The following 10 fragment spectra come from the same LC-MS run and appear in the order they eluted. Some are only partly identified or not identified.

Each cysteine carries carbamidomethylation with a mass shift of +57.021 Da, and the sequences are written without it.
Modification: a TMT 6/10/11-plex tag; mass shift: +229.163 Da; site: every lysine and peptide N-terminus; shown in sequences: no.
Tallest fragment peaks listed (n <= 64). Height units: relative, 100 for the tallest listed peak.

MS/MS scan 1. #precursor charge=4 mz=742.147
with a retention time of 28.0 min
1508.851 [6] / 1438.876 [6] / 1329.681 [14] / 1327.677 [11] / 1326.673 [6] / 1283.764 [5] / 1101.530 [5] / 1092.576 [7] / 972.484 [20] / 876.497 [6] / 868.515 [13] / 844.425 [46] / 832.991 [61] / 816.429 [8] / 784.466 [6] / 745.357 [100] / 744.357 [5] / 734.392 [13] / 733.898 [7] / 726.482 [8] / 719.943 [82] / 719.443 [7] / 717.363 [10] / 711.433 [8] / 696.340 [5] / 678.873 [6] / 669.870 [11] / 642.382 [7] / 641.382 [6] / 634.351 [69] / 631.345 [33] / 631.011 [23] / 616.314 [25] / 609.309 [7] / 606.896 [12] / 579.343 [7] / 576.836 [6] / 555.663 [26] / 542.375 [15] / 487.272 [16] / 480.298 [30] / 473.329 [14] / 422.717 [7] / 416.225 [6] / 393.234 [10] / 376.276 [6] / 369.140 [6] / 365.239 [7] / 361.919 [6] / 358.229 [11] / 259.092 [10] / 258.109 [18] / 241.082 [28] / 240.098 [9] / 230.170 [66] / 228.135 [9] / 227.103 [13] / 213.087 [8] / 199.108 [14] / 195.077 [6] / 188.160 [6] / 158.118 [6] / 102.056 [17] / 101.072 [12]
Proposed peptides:
1. QEEEVQEEAPEPEEKPRPK (0.99)
Calculated mass: 2964.5649 Da; Cleavages seen: 16 of 18; Observed mass: 2964.559 Da
Peak annotations: b4+ 745.357, y8++ 719.943, whole tag 230.170, y10++ 832.991, b5+ 844.425, y8+++ 480.298, int(EE-H2O) 241.082, y10+++ 555.663, b3+ 616.314, b6+ 972.484, int(QE) 258.109, imm E 102.056, b2+ 487.272, y5++ 542.375, int(PE-CO) 199.108, y2+ 473.329, y11++ 868.515, int(PE) 227.103, imm Q 101.072, y6++ 606.896, b1+ 358.229, int(EE) 259.092, a4+ 717.363, int(QE-H2O) 240.098, int(VQ) 228.135, y8-NH3++ 711.433, y4+ 726.482, a5+ 816.429, y11+++ 579.343, y8+ 1438.876, y9++ 784.466, y5+++ 361.919, y1+ 376.276, b7+ 1101.530

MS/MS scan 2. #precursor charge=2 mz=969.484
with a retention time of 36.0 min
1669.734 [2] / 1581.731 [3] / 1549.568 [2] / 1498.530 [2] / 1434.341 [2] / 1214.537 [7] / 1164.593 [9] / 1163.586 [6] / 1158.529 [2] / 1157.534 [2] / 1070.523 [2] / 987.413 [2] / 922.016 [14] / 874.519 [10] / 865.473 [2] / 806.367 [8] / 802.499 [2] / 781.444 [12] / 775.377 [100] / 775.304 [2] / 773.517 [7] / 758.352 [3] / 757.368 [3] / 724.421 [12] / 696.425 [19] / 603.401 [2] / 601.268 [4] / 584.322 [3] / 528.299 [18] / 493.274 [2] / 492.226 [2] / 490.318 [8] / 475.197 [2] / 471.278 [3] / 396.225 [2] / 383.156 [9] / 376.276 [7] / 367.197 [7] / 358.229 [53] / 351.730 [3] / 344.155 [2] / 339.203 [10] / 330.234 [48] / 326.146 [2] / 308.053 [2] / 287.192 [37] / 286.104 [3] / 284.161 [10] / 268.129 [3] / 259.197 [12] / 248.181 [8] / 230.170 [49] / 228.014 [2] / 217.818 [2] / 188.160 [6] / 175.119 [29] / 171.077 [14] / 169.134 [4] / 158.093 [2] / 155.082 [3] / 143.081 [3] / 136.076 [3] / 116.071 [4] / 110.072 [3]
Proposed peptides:
1. GAP[+15.9949]GPVGPP[+15.9949]GDP[+15.9949]GLMGER (0.70)
Observed mass: 1936.953 Da
Peak annotations: y7+ 775.377, b2+ 358.229, whole tag 230.170, a2+ 330.234, b1+ 287.192, y1+ 175.119, a6+ 696.425, b4+ 528.299, int(P[+15.9949]G) 171.077, b7+ 781.444, b6+ 724.421, a1+ 259.197, int(P[+15.9949]GL) 284.161, b11+ iso1 1164.593, int(PP[+15.9949]GD) 383.156, y12+ 1214.537, int(P[+15.9949]GPV) 367.197, b11+ 1163.586, int(P[+15.9949]GLMGE) 601.268, int(P[+15.9949]G-CO) 143.081, int(GP) 155.082, int(P[+15.9949]GD) 286.104, int(P[+15.9949]GP) 268.129, b3+ 471.278, y7-H2O+ 757.368, y7-NH3+ 758.352, y11+ iso1 1158.529, y11+ 1157.534, y4-NH3+ 475.197, y4+ 492.226, y3-NH3+ 344.155, y1-NH3+ 158.093

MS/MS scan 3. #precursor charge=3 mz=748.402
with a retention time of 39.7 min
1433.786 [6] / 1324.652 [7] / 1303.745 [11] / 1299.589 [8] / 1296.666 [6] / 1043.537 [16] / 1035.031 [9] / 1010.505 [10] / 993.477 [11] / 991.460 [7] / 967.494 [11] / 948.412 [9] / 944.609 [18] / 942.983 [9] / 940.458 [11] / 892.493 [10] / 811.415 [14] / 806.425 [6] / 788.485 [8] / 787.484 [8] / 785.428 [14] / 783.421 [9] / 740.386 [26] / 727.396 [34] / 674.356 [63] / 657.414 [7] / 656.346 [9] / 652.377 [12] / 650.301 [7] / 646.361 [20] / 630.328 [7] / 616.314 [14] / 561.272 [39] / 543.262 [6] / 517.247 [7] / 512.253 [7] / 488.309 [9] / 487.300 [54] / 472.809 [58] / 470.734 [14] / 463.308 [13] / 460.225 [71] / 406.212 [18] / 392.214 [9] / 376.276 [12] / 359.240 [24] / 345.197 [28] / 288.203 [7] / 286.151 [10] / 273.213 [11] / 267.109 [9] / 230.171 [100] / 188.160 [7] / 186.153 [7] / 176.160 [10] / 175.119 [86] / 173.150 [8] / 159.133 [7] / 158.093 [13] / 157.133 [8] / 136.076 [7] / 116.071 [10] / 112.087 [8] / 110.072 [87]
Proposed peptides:
1. DDTLHETE[+14.0157]DVKEAIR (0.70)
2. DDTLHETED[+14.0157]VKEAIR (0.15)
Observed mass: 2242.184 Da
Peak annotations (top candidate): whole tag 230.171, imm H 110.072, y1+ 175.119, b2+ 460.225, b4+ 674.356, y6++ 472.809, b3+ 561.272, b1+ 345.197, y3+ 359.240, a4+ 646.361, b5++ 406.212, y6+ 944.609, y11++ 785.428, b6++ 470.734, b5+ 811.415, y1-NH3+ 158.093, y9++ 652.377, b6+ 940.458, y9+ 1303.745, y13++ 892.493, b12++ 942.983, int(HE) 267.109, a5+ 783.421, b4-H2O+ 656.346, b9+ 1299.589, imm R-NH3 112.087, int(VKEA) 657.414, b9++ 650.301, b7-H2O++ 512.253, y2+ 288.203, b3-H2O+ 543.262

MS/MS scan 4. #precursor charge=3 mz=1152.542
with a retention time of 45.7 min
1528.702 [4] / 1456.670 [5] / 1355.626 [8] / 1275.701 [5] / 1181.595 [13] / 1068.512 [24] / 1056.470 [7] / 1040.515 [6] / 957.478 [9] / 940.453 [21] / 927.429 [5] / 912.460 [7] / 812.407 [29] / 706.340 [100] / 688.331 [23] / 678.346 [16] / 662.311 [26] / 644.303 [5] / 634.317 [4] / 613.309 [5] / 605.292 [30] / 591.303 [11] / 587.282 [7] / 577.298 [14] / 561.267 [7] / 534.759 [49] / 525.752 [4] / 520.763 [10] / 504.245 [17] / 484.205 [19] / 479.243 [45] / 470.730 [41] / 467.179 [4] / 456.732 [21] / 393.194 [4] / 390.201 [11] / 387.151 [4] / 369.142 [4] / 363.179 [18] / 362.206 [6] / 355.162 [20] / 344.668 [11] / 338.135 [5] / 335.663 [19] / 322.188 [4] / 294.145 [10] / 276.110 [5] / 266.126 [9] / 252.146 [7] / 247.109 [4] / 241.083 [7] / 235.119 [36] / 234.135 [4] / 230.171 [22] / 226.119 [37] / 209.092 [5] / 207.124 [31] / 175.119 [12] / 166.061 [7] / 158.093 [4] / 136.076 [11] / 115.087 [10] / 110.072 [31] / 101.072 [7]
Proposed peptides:
1. CNTTPHQIPQEEYTATGLEEN[+0.9840]AQYQFR (0.98)
Calculated mass: 3454.5939 Da; Cleavages seen: 15 of 26; Observed mass: 3454.604 Da
Peak annotations: b4+ 706.340, b7++ 534.759, b6++ 470.730, int(PQ) 226.119, int(PH) 235.119, int(PH-CO) 207.124, imm H 110.072, b3+ 605.292, y6+ 812.407, b7+ 1068.512, b4-H2O+ 688.331, whole tag 230.171, b6+ 940.453, int(PQE) 355.162, int(PQEE) 484.205, int(PHQ) 363.179, b2+ 504.245, a4+ 678.346, a3+ 577.298, b8+ 1181.595, y1+ 175.119, b8++ 591.303, b1+ 390.201, imm Y 136.076, int(HQ) 266.126, y11+ 1355.626, imm Q 101.072, b3-H2O+ 587.282, y8+ 1056.470, a6+ 912.460, a1+ 362.206, a7+ 1040.515, y4+ 613.309, y7+ 927.429, y12+ 1456.670, b7-H2O++ 525.752, int(QEE) 387.151, y1-NH3+ 158.093, int(QEE-H2O) 369.142, y2+ 322.188

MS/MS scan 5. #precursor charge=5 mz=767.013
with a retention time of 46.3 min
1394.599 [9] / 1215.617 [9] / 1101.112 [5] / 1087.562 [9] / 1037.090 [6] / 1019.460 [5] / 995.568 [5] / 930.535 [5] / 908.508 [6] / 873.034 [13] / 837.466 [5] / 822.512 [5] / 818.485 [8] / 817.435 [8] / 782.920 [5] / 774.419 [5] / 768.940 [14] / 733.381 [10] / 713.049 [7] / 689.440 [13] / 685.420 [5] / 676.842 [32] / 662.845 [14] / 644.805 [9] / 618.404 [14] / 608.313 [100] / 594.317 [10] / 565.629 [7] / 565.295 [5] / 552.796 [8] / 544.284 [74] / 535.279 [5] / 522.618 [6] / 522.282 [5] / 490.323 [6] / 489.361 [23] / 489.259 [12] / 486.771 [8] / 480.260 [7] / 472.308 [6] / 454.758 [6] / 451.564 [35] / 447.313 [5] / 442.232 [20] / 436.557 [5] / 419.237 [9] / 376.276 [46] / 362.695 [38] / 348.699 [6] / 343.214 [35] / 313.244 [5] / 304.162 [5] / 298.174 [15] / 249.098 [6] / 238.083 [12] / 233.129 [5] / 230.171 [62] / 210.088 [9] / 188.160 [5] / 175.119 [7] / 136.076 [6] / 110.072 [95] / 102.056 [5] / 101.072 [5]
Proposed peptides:
1. ARLDSAEDQHLVEM[+15.9949]EDTLNKLQEAEIK selected as M+2 (0.99)
Calculated mass: 3828.0184 Da; Cleavages seen: 15 of 26; Observed mass: 3830.029 Da (M+2 peak)
Peak annotations: b9++ 608.313, imm H 110.072, b8++ 544.284, whole tag 230.171, y1+ 376.276, b10+++ 451.564, b4++ 343.214, b10++ 676.842, y2+ 489.361, int(LQEA) 442.232, y3+ 618.404, y11++ 873.034, y4+ 689.440, b11+++ 489.259, b11++ 733.381, b9+ 1215.617, b8+ 1087.562, b7++ 486.771, y5+ 818.485, b13+++ iso1 565.629, b12+++ iso1 522.618, int(NK) 472.308, b13+++ 565.295, y10++ 822.512, b4+ 685.420, b12++ 782.920, imm E 102.056, b8-H2O++ 535.279, b12+++ 522.282, imm Q 101.072

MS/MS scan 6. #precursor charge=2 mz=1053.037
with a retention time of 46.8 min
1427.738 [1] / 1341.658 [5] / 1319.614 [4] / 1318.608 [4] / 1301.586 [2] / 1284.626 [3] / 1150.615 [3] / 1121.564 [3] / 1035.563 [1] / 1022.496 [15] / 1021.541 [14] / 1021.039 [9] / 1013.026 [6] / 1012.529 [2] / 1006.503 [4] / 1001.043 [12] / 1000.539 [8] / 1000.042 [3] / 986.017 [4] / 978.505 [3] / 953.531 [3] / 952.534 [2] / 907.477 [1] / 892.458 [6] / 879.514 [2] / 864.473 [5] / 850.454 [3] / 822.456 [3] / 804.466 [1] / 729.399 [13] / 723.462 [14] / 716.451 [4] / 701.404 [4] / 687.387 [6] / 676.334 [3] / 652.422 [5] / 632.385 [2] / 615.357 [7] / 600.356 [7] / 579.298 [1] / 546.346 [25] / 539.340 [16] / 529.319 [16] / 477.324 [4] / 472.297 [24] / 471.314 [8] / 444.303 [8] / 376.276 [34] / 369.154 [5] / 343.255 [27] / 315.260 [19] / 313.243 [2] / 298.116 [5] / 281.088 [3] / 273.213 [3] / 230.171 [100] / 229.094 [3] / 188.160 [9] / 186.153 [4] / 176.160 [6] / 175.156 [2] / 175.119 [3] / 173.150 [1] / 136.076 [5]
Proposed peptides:
1. LEE[+14.0157]NYNM[+15.9949]NDALYK (0.90)
Calculated mass: 2104.0553 Da; Cleavages seen: 11 of 12; Observed mass: 2104.059 Da
Peak annotations: whole tag 230.171, y1+ 376.276, b1+ 343.255, b2+ 472.297, a1+ 315.260, y2+ 539.340, p-CH4SO++ iso1 1021.541, y4+ 723.462, b4+ 729.399, p-CH4SO++ 1021.039, a2+ 444.303, b3+ 615.357, b5+ 892.458, y3+ 652.422, imm Y 136.076, a5+ 864.473, b9-CH4SO+ iso1 1319.614, b9-CH4SO+ 1318.608, a4+ 701.404, b6+ 1006.503, a6+ 978.505, y6+ 952.534, y7-CH4SO+ 1035.563

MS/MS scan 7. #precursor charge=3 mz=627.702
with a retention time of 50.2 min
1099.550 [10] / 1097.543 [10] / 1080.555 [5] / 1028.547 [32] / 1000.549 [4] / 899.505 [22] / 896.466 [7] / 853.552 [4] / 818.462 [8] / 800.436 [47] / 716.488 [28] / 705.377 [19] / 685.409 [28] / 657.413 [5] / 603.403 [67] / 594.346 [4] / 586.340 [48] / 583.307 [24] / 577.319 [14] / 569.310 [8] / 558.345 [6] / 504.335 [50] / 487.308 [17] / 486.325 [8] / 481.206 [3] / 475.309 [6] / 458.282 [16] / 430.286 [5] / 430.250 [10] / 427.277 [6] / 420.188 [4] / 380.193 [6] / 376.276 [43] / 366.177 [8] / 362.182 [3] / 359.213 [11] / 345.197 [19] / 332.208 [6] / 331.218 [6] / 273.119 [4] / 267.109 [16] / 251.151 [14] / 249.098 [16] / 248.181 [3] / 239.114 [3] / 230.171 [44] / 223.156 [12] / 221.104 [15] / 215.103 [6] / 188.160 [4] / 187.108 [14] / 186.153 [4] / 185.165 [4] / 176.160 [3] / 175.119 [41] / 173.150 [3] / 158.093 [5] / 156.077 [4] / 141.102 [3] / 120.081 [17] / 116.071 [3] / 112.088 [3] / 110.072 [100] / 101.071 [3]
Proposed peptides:
1. DLQVN[+0.9840]VEHLVQK (0.99)
Calculated mass: 1880.0773 Da; Cleavages seen: 11 of 11; Observed mass: 1880.084 Da
Peak annotations: imm H 110.072, y3+ 603.403, y2+ 504.335, b3+ 586.340, b5+ 800.436, whole tag 230.171, y1+ 376.276, b7+ 1028.547, b4+ 685.409, y4+ 716.488, b8++ 583.307, b6+ 899.505, b1+ 345.197, y2-NH3+ 487.308, int(EH) 267.109, int(EH-H2O) 249.098, b2+ 458.282, int(VN[+0.9840]-CO) 187.108, int(HL) 251.151, int(HL-CO) 223.156, b3-NH3+ 569.310, int(VEH) 366.177, y2-H2O+ 486.325, y5++ 427.277, a3+ 558.345, int(EHL) 380.193, int(VN[+0.9840]) 215.103, a4+ 657.413, a2+ 430.286, y5+ 853.552, a7+ 1000.549, int(EH-CO) 239.114, int(EHL-H2O) 362.182, imm Q 101.071, int(N[+0.9840]VEH) 481.206

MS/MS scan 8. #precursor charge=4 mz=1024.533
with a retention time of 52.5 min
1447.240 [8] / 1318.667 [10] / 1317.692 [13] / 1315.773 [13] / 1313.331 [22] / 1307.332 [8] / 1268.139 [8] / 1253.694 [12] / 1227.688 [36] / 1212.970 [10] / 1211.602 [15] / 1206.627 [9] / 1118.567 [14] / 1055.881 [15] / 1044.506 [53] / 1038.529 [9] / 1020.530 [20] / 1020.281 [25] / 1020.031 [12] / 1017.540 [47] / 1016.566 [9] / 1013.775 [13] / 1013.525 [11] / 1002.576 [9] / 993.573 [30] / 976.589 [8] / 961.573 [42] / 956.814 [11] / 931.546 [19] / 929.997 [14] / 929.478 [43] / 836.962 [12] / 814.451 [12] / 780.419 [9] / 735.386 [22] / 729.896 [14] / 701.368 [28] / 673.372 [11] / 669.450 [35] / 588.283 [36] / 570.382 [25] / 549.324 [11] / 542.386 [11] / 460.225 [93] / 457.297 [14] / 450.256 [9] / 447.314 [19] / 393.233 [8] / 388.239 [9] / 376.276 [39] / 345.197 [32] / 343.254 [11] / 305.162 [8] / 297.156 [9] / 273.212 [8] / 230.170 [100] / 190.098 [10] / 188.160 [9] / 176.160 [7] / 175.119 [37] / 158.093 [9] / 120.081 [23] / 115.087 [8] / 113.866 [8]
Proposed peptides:
1. DDQLLDDGKTLGECGFTSQTARPQAPATVGLAFR selected as M+1 (0.90)
Calculated mass: 4093.0944 Da; Cleavages seen: 16 of 33; Observed mass: 4094.103 Da (M+1 peak)
Peak annotations: whole tag 230.170, b2+ 460.225, b7+ 1044.506, y27+++ 1017.540, b6+ 929.478, y1+ 175.119, b3+ 588.283, y12+ 1227.688, b1+ 345.197, b4+ 701.368, p-NH3++++ iso1 1020.281, imm F 120.081, p-NH3++++ iso2 1020.530, y9+ 931.546, y23++ 1211.602, y28+++ 1055.881, b9++ 729.896, b13++ 929.997, y21++ 1118.567, b5+ 814.451, p-NH3++++ 1020.031, b11++ 836.962, a4+ 673.372, y25++ 1318.667, b15++ 1038.529, y1-NH3+ 158.093, y10+ 1002.576, int(PQA) 297.156, b10++ 780.419, b33+++ 1307.332, y2-NH3+ 305.162, y24++ 1268.139

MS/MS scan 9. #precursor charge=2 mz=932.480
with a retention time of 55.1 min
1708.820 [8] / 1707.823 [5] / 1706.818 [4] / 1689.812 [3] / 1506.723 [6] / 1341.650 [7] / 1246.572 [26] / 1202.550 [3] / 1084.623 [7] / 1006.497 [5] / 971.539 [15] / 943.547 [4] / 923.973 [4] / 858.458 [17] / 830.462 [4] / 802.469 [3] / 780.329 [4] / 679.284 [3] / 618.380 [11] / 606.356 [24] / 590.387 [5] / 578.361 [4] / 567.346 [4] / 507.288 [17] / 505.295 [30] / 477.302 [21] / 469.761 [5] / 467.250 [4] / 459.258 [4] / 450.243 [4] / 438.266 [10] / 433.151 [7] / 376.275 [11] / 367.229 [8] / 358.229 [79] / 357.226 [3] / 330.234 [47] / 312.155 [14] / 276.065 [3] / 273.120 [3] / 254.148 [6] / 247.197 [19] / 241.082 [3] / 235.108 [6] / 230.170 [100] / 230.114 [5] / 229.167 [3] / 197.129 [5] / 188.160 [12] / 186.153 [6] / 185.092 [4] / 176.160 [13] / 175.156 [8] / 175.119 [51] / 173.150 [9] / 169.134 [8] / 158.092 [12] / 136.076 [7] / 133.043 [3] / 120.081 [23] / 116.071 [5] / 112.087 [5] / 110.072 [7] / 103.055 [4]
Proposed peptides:
1. QFLE[-18.0106]ELLTTQCDR (0.45)
2. QFLEE[-18.0106]LLTTQCDR (0.45)
Observed mass: 1862.945 Da
Peak annotations (top candidate): whole tag 230.170, b1+ 358.229, y1+ 175.119, a1+ 330.234, b2+ 505.295, y10+ 1246.572, imm F 120.081, a2+ 477.302, b5+ 858.458, b6+ 971.539, y1-NH3+ 158.092, b3+ 618.380, b7+ 1084.623, y11-H2O+ 1341.650, y3-NH3+ 433.151, y12+ 1506.723, a3+ 590.387, y8+ 1006.497, int(TQ) 230.114, imm R-NH3 112.087, y6+ 780.329, int(LE[-18.0106]EL) 467.250, a5+ 830.462, a6+ 943.547, int(CD) 276.065, imm C(cam) 133.043, y2-NH3+ 273.120, y5+ 679.284, int(E[-18.0106]E) 241.082

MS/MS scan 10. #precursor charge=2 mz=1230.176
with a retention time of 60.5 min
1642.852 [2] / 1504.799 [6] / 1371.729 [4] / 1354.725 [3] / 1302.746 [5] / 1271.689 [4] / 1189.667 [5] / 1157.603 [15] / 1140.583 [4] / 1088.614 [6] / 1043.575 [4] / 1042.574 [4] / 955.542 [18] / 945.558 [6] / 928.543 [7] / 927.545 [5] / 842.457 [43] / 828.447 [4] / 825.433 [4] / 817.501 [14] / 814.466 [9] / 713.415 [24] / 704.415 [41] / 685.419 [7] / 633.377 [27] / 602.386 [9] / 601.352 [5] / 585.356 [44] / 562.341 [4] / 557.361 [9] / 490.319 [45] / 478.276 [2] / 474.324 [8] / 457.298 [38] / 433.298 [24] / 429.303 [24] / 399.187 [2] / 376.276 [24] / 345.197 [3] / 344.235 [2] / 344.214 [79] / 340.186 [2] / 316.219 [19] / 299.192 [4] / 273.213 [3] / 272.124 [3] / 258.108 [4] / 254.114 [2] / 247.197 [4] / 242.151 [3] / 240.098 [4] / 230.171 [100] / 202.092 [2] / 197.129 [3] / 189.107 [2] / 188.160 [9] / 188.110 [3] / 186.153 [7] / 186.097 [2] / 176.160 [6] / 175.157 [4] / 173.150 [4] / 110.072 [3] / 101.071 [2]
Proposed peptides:
1. NLQQEISDLTE[+14.0157]QIAE[+14.0157]GGK (0.90)
Calculated mass: 2458.3321 Da; Cleavages seen: 17 of 17; Observed mass: 2458.337 Da
Peak annotations: whole tag 230.171, b1+ 344.214, y3+ 490.319, b3+ 585.356, b5+ 842.457, y5+ 704.415, b2+ 457.298, y4+ 633.377, b4+ 713.415, y2+ 433.298, y1+ 376.276, a2+ 429.303, a1+ 316.219, b6+ 955.542, b8+ 1157.603, y6+ 817.501, a5+ 814.466, a3+ 557.361, a4+ 685.419, y12+ 1504.799, y7+ 945.558, y8+ 1088.614, y9+ 1189.667, y10+ 1302.746, y7-H2O+ 927.545, int(QE-H2O) 240.098, b8-NH3+ 1140.583, b7+ iso1 1043.575, b7+ 1042.574, b5-NH3+ 825.433, b10+ 1371.729, int(QE) 258.108, int(LQ) 242.151, int(E[+14.0157]Q) 272.124, b12+ 1642.852, imm Q 101.071, int(E[+14.0157]Q-H2O) 254.114

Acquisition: Sample: Mus musculus. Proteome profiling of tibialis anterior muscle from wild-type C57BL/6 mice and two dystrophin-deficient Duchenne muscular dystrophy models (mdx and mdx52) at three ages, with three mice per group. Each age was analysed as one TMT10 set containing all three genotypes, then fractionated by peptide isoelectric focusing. Sample conditions: strain: C57BL/6 background; material: tibialis anterior muscle; health: mixed: healthy and Duchenne muscular dystrophy models; time: 16 weeks of age; multiplexed genotypes: wild type, mdx, mdx52 (3 mice each); fraction: IEF fraction 38. Proteins were proteolysed with trypsin. Spectra from Q Exactive, fragmentation method HCD.